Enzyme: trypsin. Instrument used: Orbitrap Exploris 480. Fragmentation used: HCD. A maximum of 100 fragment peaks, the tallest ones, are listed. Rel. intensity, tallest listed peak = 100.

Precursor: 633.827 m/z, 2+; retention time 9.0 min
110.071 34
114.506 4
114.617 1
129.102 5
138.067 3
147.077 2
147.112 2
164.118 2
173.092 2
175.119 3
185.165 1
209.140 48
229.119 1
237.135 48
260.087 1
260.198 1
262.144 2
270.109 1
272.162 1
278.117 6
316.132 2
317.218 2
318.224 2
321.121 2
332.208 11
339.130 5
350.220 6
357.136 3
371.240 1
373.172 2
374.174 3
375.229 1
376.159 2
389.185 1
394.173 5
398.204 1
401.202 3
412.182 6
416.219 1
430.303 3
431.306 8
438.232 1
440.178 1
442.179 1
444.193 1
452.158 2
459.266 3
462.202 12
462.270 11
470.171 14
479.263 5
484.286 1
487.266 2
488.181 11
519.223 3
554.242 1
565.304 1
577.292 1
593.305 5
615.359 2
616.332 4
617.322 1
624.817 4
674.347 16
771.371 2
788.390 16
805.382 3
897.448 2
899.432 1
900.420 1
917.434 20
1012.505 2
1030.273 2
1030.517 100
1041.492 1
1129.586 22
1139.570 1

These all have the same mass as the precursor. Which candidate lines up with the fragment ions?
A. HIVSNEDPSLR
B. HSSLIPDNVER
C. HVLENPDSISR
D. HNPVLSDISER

Option: C; peptide: HVLENPDSISR.

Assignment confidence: 0.99
Peak assignments: {"175.119": "y1", "462.270": "y4", "577.292": "y5", "674.347": "y6", "788.390": "y7", "917.434": "y8", "1030.517": "y9", "1129.586": "y10", "237.135": "b2", "350.220": "b3", "479.263": "b4", "593.305": "b5", "805.382": "b7", "771.371": "y7-NH3", "1012.505": "y9-H2O", "332.208": "b3-H2O", "209.140": "a2", "624.817": "prec-H2O^2", "110.071": "imm. H"}